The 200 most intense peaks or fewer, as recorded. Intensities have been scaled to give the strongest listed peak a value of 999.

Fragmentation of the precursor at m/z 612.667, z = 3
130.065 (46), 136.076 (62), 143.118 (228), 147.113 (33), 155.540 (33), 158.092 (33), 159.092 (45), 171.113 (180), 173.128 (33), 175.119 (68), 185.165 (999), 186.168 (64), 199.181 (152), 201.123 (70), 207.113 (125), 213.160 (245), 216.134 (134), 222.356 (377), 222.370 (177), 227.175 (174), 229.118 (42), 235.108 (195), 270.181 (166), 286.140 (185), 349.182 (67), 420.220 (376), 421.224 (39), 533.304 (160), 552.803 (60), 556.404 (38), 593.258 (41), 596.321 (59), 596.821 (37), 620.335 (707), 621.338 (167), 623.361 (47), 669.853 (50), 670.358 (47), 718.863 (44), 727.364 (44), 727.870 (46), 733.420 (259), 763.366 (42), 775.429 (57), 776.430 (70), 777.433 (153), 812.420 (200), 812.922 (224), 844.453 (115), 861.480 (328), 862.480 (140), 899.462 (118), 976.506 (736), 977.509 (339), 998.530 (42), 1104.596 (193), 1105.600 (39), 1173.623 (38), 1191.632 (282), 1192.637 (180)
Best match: VIGLDFSKDQLSIASSR (near certain)
PTMs: none
Calculated mass: 1834.9789 Da
Intensity explained: 81%
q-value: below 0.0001
Taxon: Cajanus cajan
Measured neutral mass: 1834.979 Da
What each peak is: y1+ +R 175.119 | y3+ +SS 349.182 | y4+ +A 420.220 | y5+ +I 533.304 | y6+ +S 620.335 | y7+ +L 733.420 | y8+ +Q 861.480 | y9+ +D 976.506 | y10+ +K 1104.596 | y10++ 552.803 | y11+ +S 1191.632 | y11++ 596.321 | y12++ +F 669.853 | y13++ +D 727.364 | y15++ +GL 812.420 | b2+ +VI 213.160 | b3+ +G 270.181 | y1-NH3+ 158.092 | y8-NH3+ 844.453 | y11-H2O+ 1173.623 | a2+ 185.165 | int IG-CO 143.118 | int IG 171.113 | int LS-CO 173.128 | int LS 201.123 | int FS-CO 207.113 | int SK 216.134 | int LD 229.118 | int FS 235.108 | int GLD 286.140 | a2+ M+1 186.168 | y4+ M+1 421.224 | y11++ M+1 596.821 | y6+ M+1 621.338 | y12++ M+1 670.358 | y13++ M+1 727.870 | y15++ M+1 812.922 | y8+ M+1 862.480 | y9+ M+1 977.509 | y10+ M+1 1105.600 | y11+ M+1 1192.637

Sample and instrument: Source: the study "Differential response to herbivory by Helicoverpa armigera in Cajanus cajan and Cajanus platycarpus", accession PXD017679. Origin (species): Cajanus cajan. Enzyme used for proteolysis: trypsin. Data acquired on Q Exactive HF.